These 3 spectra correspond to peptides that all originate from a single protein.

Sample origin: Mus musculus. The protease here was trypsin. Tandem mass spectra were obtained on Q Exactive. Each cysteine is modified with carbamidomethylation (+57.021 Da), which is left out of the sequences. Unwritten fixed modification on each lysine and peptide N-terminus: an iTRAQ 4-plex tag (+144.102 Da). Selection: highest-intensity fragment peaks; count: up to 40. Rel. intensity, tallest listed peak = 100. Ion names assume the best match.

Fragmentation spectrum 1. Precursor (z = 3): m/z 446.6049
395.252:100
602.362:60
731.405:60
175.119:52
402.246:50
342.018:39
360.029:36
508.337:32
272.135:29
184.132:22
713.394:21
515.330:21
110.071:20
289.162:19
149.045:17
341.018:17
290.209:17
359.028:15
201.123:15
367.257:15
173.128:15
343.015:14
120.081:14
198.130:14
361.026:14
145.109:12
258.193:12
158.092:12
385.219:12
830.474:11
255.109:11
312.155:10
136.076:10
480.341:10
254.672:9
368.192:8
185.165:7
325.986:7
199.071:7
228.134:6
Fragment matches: 175.12 -> y1 +R, 289.16 -> y2 +N, 402.25 -> y3 +L, 515.33 -> y4 +L, 602.36 -> y5 +S, 731.41 -> y6 +E, 830.47 -> y7 +V, 258.19 -> b1 +L, 395.25 -> b2 +H, 198.13 -> b2^2, 508.34 -> b3 +L, 254.67 -> b3^2, 158.09 -> y1-NH3, 272.14 -> y2-NH3, 385.22 -> y3-NH3, 713.39 -> y6-H2O, 367.26 -> a2, 480.34 -> a3, 173.13 -> int(SL-CO), 201.12 -> int(SL), 228.13 -> int(LN), 110.07 -> imm. H, 145.11 -> whole tag
Possible identities:
1) LHLVESLLNR, secure

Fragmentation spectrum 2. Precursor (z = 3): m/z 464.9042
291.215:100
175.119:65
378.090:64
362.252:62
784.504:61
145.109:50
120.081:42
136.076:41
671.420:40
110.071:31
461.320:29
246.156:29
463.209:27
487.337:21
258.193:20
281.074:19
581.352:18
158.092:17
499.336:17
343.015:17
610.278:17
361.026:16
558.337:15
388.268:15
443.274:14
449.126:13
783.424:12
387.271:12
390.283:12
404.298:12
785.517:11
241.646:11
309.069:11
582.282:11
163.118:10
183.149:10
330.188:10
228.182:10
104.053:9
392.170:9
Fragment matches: 175.12 -> y1 +R, 387.27 -> y3 +LV, 581.35 -> y5 +GH, 783.42 -> y7 +AM, 392.17 -> b2 +SC, 463.21 -> b3 +A, 610.28 -> b4 +F, 158.09 -> y1-NH3, 582.28 -> a4, 104.05 -> imm. M, 110.07 -> imm. H, 120.08 -> imm. F, 145.11 -> whole tag
Possible identities:
1) SCAFAMGHLVR, secure

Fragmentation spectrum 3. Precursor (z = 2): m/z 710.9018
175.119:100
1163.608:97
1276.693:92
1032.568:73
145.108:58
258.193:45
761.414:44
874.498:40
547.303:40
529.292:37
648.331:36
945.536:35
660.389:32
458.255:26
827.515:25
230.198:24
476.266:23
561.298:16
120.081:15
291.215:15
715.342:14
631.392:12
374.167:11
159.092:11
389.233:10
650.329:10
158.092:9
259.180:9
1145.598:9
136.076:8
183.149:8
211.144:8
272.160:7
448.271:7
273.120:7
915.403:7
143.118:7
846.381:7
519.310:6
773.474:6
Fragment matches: 175.12 -> y1 +R, 561.30 -> y5, 648.33 -> y6 +S, 761.41 -> y7 +L, 874.50 -> y8 +L, 945.54 -> y9 +A, 1032.57 -> y10 +S, 1163.61 -> y11 +M, 258.19 -> b1 +L, 389.23 -> b2 +M, 476.27 -> b3 +S, 547.30 -> b4 +A, 660.39 -> b5 +L, 773.47 -> b6 +L, 158.09 -> y1-NH3, 273.12 -> y2-NH3, 374.17 -> y3-NH3, 1145.60 -> y11-H2O, 458.26 -> b3-H2O, 529.29 -> b4-H2O, 230.20 -> a1, 448.27 -> a3, 519.31 -> a4, 272.16 -> int(SAL), 145.11 -> whole tag
Possible identities:
1) LMSALLSGLTDR, secure

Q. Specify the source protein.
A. Proteasome adapter and scaffold protein ECM29 (Ecpas, Q6PDI5).